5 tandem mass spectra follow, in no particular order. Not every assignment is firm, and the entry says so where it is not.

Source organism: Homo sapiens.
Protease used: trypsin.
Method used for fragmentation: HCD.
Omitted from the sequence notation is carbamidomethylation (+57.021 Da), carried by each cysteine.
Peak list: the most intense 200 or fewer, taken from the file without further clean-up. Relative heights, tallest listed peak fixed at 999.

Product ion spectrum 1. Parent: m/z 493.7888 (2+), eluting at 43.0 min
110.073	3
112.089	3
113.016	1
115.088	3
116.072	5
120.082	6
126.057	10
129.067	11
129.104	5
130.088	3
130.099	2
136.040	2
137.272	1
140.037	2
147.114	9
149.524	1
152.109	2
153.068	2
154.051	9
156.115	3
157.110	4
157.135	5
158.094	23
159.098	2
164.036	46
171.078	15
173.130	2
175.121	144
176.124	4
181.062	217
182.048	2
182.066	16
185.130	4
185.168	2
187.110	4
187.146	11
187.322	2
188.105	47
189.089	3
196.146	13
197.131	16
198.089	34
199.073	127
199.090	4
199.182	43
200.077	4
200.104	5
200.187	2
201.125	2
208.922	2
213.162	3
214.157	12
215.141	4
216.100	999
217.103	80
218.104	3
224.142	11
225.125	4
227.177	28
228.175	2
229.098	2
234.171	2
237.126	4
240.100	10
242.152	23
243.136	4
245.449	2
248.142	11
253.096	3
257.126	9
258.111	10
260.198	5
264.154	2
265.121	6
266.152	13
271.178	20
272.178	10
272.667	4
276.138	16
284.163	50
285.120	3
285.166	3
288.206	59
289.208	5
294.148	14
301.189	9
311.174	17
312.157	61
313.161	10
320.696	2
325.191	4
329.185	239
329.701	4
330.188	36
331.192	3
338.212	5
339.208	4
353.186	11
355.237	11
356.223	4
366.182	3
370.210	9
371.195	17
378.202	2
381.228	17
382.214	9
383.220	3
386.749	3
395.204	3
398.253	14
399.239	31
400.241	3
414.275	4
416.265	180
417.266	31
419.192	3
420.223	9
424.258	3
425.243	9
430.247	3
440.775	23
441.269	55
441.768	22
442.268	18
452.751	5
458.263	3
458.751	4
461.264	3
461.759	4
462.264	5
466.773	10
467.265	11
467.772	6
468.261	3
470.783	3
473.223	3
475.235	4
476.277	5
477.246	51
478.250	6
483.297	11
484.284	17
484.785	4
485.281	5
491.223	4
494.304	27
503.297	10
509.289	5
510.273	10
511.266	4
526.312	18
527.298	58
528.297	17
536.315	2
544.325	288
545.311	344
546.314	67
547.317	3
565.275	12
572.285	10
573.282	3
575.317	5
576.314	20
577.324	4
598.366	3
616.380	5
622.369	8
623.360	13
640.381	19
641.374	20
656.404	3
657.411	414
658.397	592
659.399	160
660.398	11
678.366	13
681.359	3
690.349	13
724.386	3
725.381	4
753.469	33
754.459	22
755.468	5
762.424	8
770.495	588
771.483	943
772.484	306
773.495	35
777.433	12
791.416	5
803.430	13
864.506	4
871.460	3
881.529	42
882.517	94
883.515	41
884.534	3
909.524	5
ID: SQLLQ[Deamidated]QLR
How sure: 80%
Lower-ranked matches: SQLIQ[Deamidated]QLR 15%
These differ only by I and L, which have the same mass.
What each peak is, taking the likeliest candidate:
175.121,y1
288.206,y2
416.265,y3
545.311,y4
658.397,y5
329.701,y5 2+
771.483,y6
216.100,b2
329.185,b3
157.110,y1-H2O
158.094,y1-NH3
271.178,y2-NH3
398.253,y3-H2O
399.239,y3-NH3
527.298,y4-H2O
641.374,y5-NH3
754.459,y6-NH3
882.517,y7-NH3
198.089,b2-H2O
199.073,b2-NH3
311.174,b3-H2O
312.157,b3-NH3
424.258,b4-H2O
425.243,b4-NH3
681.359,b6-H2O
188.105,a2
301.189,a3
485.281,parent-NH3 2+
199.182,int(LL-CO)
214.157,int(QL-CO)
215.141,int(LQ[Deamidated]-CO)
227.177,int(LL)
242.152,int(QL)
243.136,int(LQ[Deamidated])
258.111,int(Q[Deamidated]Q)
355.237,int(QLL)
356.223,int(LLQ[Deamidated])
371.195,int(LQ[Deamidated]Q)
484.284,int(QLLQ[Deamidated])
112.089,imm R-NH3
159.098,y1-NH3 isotope
176.124,y1 isotope
199.090,b2-H2O isotope
200.077,b2-NH3 isotope
200.187,int(LL-CO) isotope
217.103,b2 isotope
289.208,y2 isotope
313.161,b3-NH3 isotope
330.188,b3 isotope
331.192,b3 2nd isotope
400.241,y3-NH3 isotope
417.266,y3 isotope
528.297,y4-H2O isotope
546.314,y4 isotope
547.317,y4 2nd isotope
659.399,y5 isotope
660.398,y5 2nd isotope
755.468,y6-NH3 isotope
772.484,y6 isotope
883.515,y7-NH3 isotope

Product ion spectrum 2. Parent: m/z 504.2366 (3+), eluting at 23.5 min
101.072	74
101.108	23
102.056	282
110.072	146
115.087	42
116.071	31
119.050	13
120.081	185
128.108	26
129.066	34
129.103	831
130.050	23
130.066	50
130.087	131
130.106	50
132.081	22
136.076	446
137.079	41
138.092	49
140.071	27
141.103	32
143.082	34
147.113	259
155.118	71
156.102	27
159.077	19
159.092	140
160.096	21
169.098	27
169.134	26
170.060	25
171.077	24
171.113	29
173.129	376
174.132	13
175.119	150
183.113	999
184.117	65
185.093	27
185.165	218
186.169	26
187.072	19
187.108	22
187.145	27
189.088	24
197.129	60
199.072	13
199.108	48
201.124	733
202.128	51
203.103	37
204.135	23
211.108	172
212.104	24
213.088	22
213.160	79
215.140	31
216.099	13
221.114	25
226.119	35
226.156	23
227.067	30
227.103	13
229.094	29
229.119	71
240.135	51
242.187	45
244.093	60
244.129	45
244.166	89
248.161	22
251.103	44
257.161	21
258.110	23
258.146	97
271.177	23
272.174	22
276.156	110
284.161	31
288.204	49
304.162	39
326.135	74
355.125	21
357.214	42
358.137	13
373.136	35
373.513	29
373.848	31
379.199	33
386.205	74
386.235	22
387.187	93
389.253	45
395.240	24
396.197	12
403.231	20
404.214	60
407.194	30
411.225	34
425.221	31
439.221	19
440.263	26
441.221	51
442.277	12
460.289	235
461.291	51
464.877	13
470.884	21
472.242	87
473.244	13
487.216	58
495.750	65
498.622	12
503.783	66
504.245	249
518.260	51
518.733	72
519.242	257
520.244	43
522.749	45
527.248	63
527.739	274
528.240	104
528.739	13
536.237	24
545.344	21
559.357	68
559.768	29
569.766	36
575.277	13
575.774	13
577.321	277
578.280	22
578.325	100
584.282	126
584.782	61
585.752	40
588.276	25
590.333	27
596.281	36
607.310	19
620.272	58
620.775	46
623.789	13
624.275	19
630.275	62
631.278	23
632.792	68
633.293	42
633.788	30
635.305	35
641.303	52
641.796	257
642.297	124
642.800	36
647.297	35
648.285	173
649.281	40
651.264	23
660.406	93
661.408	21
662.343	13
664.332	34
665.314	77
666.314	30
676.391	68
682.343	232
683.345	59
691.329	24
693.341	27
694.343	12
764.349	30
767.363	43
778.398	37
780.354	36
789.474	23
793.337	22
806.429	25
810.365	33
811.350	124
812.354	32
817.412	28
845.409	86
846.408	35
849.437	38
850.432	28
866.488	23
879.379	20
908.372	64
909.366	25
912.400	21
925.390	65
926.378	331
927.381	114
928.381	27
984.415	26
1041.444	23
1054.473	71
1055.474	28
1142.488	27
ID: EVDLKDYEDQQ[Deamidated]K
How sure: 98%
Lower-ranked matches: none close
Error: +3.0 ppm; Protein: Fibrinogen alpha chain (FGA, P02671); Position in protein: 191-202; Organism: Homo sapiens
What each peak is:
147.113,y1
276.156,y2
404.214,y3
519.242,y4
648.285,y5
811.350,y6
926.378,y7
1054.473,y8
527.739,y8 2+
584.282,y9 2+
641.796,y10 2+
691.329,y11 2+
229.119,b2
129.103,y1-H2O
130.087,y1-NH3
258.146,y2-H2O
386.205,y3-H2O
387.187,y3-NH3
630.275,y5-H2O
793.337,y6-H2O
908.372,y7-H2O
518.733,y8-H2O 2+
575.277,y9-H2O 2+
575.774,y9-NH3 2+
632.792,y10-H2O 2+
211.108,b2-H2O
326.135,b3-H2O
439.221,b4-H2O
284.161,b5-H2O 2+
682.343,b6-H2O
845.409,b7-H2O
102.056,a1
201.124,a2
216.099,int(DQ-CO)
242.187,int(LK)
244.093,int(DQ)
244.129,int(KD)
258.110,int(QQ[Deamidated])
355.125,int(EDQ-H2O)
357.214,int(DLK)
373.136,int(EDQ)
407.194,int(KDY)
472.242,int(DLKD)
536.237,int(KDYE)
101.072,imm Q
101.108,imm K
136.076,imm Y
137.079,imm Y isotope
202.128,a2 isotope
473.244,int(DLKD) isotope
520.244,y4 isotope
528.240,y8 2+ isotope
528.739,y8 2+ 2nd isotope
584.782,y9 2+ isotope
631.278,y5-H2O isotope
633.293,y10-H2O 2+ isotope
633.788,y10-H2O 2+ 2nd isotope
642.297,y10 2+ isotope
642.800,y10 2+ 2nd isotope
683.345,b6-H2O isotope
812.354,y6 isotope
846.408,b7-H2O isotope
927.381,y7 isotope
928.381,y7 2nd isotope
1055.474,y8 isotope

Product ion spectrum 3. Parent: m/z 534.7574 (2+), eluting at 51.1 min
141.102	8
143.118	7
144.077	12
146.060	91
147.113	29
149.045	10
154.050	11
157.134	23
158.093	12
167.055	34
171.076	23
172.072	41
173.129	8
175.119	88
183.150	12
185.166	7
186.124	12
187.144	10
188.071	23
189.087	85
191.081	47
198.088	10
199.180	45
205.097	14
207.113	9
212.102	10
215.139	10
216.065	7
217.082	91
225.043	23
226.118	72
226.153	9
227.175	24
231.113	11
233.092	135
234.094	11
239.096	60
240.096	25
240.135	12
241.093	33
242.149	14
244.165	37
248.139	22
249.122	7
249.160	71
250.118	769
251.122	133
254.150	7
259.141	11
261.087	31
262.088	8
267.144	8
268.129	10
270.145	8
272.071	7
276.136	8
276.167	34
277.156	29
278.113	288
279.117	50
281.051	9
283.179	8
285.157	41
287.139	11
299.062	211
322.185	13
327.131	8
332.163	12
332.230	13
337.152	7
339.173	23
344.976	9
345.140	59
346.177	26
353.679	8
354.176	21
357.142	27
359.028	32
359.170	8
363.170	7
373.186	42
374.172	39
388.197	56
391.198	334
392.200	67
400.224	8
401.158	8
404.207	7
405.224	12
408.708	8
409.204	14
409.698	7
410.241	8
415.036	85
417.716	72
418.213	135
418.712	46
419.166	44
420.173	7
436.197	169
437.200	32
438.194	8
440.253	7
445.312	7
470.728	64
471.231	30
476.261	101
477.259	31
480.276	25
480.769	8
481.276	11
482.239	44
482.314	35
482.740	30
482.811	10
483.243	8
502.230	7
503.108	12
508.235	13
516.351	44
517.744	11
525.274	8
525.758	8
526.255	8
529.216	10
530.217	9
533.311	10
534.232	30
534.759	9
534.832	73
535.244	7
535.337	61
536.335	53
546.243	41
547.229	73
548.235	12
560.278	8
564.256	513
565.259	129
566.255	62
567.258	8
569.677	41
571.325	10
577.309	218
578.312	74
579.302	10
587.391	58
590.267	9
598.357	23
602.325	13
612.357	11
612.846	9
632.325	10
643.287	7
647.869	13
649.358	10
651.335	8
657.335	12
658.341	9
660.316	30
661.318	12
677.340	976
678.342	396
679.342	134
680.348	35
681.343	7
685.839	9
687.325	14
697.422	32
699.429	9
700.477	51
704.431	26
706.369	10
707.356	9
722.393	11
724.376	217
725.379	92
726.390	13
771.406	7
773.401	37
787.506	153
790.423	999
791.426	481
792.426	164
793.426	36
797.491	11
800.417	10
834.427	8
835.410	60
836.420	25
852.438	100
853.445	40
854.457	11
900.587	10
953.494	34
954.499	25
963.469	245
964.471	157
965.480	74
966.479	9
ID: NYLLQCTR at M+1
How sure: 90%
Lower-ranked matches: none close
Protein: Vacuolar protein sorting-associated protein 35 (VPS35, Q96QK1); Position in protein: 151-158; Organism: Homo sapiens
What each peak is:
175.119,y1
276.167,y2
436.197,y3
564.256,y4
677.340,y5
339.173,y5 2+
790.423,y6
953.494,y7
278.113,b2
391.198,b3
158.093,y1-NH3
259.141,y2-NH3
419.166,y3-NH3
546.243,y4-H2O
547.229,y4-NH3
660.316,y5-NH3
773.401,y6-NH3
261.087,b2-NH3
373.186,b3-H2O
374.172,b3-NH3
250.118,a2
525.758,parent-NH3 2+
199.180,int(LL-CO)
227.175,int(LL)
242.149,int(LQ)
249.160,int(YL-CO)
262.088,int(CT)
277.156,int(YL)
251.122,a2 isotope
279.117,b2 isotope
392.200,b3 isotope
420.173,y3-NH3 isotope
437.200,y3 isotope
548.235,y4-NH3 isotope
565.259,y4 isotope
661.318,y5-NH3 isotope
678.342,y5 isotope
679.342,y5 2nd isotope
680.348,y5 3rd isotope
791.426,y6 isotope
792.426,y6 2nd isotope
793.426,y6 3rd isotope
954.499,y7 isotope

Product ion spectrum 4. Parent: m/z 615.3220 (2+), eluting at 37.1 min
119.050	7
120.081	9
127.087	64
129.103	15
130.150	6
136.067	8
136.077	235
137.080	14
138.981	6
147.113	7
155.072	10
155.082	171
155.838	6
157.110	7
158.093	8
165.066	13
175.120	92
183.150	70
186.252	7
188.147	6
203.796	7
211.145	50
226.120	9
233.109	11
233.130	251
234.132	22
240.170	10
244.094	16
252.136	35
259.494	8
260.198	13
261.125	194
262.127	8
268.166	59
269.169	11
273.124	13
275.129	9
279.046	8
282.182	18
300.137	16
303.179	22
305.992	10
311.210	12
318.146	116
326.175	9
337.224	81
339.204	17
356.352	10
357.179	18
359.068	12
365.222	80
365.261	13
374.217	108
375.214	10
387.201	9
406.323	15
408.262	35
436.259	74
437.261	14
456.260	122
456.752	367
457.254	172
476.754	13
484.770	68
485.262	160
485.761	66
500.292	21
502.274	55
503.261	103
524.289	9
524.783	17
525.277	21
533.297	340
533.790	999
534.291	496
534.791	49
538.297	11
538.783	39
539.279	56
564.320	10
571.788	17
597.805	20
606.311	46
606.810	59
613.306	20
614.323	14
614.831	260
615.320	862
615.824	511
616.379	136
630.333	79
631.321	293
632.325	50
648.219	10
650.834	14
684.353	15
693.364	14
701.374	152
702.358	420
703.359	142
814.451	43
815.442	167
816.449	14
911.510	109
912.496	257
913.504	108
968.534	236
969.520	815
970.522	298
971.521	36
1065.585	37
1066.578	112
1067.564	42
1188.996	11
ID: YPGPLAQ[Deamidated]QAQR
How sure: 50%
Lower-ranked matches: YPGPLAQQ[Deamidated]AQR 45%
Positional isomers that this scan does not fully resolve.
Protein: ELAV-like protein 2 (ELAVL2, Q12926); Position in protein: 226-236; Organism: Homo sapiens
What each peak is, taking the likeliest candidate:
175.120,y1
303.179,y2
374.217,y3
502.274,y4
631.321,y5
702.358,y6
815.442,y7
912.496,y8
456.752,y8 2+
969.520,y9
485.262,y9 2+
1066.578,y10
533.790,y10 2+
261.125,b2
318.146,b3
157.110,y1-H2O
158.093,y1-NH3
476.754,y9-NH3 2+
525.277,y10-NH3 2+
300.137,b3-H2O
233.130,a2
606.311,parent-H2O 2+
606.810,parent-NH3 2+
615.320,parent 2+
127.087,int(PG-CO)
155.082,int(PG)
183.150,int(PL-CO)
211.145,int(PL)
252.136,int(PGP)
268.166,int(GPL)
282.182,int(PLA)
339.204,int(GPLA)
365.222,int(PGPL)
436.259,int(PGPLA)
136.077,imm Y
137.080,imm Y isotope
234.132,a2 isotope
262.127,b2 isotope
269.169,int(GPL) isotope
437.261,int(PGPLA) isotope
457.254,y8 2+ isotope
485.761,y9 2+ isotope
534.291,y10 2+ isotope
534.791,y10 2+ 2nd isotope
615.824,parent 2+ isotope
632.325,y5 isotope
703.359,y6 isotope
816.449,y7 isotope
913.504,y8 isotope
970.522,y9 isotope
971.521,y9 2nd isotope

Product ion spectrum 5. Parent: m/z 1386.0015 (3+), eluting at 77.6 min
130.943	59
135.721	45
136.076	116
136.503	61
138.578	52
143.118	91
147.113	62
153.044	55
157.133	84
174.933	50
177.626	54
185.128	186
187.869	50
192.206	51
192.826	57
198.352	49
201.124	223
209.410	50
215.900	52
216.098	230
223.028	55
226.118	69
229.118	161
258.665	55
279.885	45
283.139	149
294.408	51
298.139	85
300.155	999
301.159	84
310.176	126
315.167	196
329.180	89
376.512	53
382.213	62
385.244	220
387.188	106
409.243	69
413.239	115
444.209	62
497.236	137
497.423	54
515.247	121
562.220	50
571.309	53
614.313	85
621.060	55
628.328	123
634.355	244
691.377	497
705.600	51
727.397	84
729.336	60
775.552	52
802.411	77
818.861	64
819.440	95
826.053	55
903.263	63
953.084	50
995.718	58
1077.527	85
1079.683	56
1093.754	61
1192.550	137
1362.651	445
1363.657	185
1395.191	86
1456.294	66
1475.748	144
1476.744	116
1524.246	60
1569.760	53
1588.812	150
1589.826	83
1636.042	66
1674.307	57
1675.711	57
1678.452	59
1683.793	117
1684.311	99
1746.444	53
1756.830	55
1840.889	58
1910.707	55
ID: IADISQVYTQNAEM[Oxidation]RPLGCCMILIGIDEEQGPQVYK
How sure: 50%
Lower-ranked matches: IADISQVYTQNAEMRPLGCCM[Oxidation]ILIGIDEEQGPQVYK 40%
Positional isomers that this scan does not fully resolve.
Protein: Proteasome subunit alpha type-6 (PSMA6, P60900); Position in protein: 118-153; Organism: Homo sapiens
What each peak is, taking the likeliest candidate:
147.113,y1
310.176,y2
409.243,y3
634.355,y5
691.377,y6
819.440,y7
1077.527,y9
1192.550,y10
1362.651,y12
1475.748,y13
1588.812,y14
185.128,b2
300.155,b3
413.239,b4
628.328,b6
727.397,b7
802.411,y7-NH3
157.133,a2
385.244,a4
201.124,int(IS)
216.098,int(SQ)
226.118,int(PQ)
229.118,int(DI)
283.139,int(QGP)
315.167,int(SQV)
329.180,int(ISQ)
387.188,int(ADIS)
444.209,int(DISQ)
136.076,imm Y
301.159,b3 isotope
1363.657,y12 isotope
1476.744,y13 isotope
1589.826,y14 isotope